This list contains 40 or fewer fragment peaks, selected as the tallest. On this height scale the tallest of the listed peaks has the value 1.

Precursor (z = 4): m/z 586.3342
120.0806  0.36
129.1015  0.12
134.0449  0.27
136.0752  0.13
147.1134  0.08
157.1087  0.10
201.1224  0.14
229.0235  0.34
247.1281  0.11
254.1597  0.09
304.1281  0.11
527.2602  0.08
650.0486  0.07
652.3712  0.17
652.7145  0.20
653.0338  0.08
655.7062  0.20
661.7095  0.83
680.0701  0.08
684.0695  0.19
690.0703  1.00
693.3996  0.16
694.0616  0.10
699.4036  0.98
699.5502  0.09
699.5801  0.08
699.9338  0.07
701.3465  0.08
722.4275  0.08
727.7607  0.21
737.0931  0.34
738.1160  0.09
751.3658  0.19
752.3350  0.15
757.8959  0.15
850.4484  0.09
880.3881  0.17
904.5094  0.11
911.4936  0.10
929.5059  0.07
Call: RPPPSPTRPTIIRPLESSLLD
How sure: probable
Modifications: none
Chemical formula: C104H176N30O31
Mass error: -1.7 ppm
From protein: Dynamin-3 (DNM3, Q9UQ16)
Species: Homo sapiens
Measured neutral mass: 2341.308 Da
Peak annotations:
120.0806  0.36 (unassigned)
129.1015  0.12 (unassigned)
134.0449  0.27 (y1+)
136.0752  0.13 (unassigned)
147.1134  0.08 (unassigned)
157.1087  0.10 (unassigned)
201.1224  0.14 (unassigned)
229.0235  0.34 (unassigned)
247.1281  0.11 (y2+)
254.1597  0.09 (b2+)
304.1281  0.11 (unassigned)
527.2602  0.08 (unassigned)
650.0486  0.07 (unassigned)
652.3712  0.17 (unassigned)
652.7145  0.20 (unassigned)
653.0338  0.08 (unassigned)
655.7062  0.20 (unassigned)
661.7095  0.83 (b18+++)
680.0701  0.08 (unassigned)
684.0695  0.19 (unassigned)
690.0703  1.00 (unassigned)
693.3996  0.16 (unassigned)
694.0616  0.10 (unassigned)
699.4036  0.98 (b19+++)
699.5502  0.09 (unassigned)
699.5801  0.08 (unassigned)
699.9338  0.07 (unassigned)
701.3465  0.08 (unassigned)
722.4275  0.08 (unassigned)
727.7607  0.21 (unassigned)
737.0931  0.34 (b20+++)
738.1160  0.09 (unassigned)
751.3658  0.19 (unassigned)
752.3350  0.15 (unassigned)
757.8959  0.15 (unassigned)
850.4484  0.09 (unassigned)
880.3881  0.17 (unassigned)
904.5094  0.11 (y16++)
911.4936  0.10 (unassigned)
929.5059  0.07 (unassigned)

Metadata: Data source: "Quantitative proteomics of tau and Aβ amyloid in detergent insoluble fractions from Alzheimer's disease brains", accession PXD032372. The biological material was derived from Homo sapiens. Recorded for this sample: material: frontal cortex; clinical group: Alzheimer's disease. The protease here was trypsin. Fragmentation was carried out by HCD, with Orbitrap Eclipse as the instrument.